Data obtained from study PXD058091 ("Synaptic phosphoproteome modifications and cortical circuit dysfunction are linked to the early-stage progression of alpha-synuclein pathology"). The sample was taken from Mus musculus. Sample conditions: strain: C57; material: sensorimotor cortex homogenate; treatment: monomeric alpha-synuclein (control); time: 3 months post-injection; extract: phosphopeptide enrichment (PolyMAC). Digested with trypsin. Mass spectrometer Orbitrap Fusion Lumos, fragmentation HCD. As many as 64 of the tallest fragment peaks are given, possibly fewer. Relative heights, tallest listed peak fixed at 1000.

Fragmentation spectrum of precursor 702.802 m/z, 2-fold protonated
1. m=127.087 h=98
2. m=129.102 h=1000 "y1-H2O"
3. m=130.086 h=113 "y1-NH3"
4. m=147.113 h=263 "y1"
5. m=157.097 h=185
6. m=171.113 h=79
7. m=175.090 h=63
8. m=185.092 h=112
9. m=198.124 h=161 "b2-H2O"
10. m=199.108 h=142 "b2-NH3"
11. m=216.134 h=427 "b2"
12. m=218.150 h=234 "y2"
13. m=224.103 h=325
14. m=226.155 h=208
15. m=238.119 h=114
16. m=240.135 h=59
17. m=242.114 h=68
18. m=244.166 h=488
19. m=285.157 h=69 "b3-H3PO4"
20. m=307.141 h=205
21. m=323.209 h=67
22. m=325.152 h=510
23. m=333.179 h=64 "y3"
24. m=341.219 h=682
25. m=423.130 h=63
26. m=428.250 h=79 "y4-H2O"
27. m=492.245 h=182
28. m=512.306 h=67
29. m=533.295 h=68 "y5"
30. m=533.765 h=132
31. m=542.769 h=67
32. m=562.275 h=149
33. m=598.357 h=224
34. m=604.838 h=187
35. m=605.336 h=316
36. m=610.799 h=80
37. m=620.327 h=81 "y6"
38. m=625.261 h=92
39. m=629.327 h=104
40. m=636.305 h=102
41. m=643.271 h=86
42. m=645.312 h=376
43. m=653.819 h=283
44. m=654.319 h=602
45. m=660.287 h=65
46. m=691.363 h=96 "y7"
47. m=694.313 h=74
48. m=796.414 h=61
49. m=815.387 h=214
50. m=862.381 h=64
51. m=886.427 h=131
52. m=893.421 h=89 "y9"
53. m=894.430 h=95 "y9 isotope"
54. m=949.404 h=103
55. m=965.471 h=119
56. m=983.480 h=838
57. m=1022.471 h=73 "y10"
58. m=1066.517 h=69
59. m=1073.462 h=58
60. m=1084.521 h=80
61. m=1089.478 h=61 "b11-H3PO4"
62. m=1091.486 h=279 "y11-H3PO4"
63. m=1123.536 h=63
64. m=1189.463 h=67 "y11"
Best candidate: SKS[Phospho]ESDASSLDAK
Conf.: 98%
Molecular formula: C52H90N15O28P
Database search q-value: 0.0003
Protein: Ankyrin-2 (Ank2, Q8C8R3)
Residues: 3341-3353
Precursor neutral mass: 1403.589 Da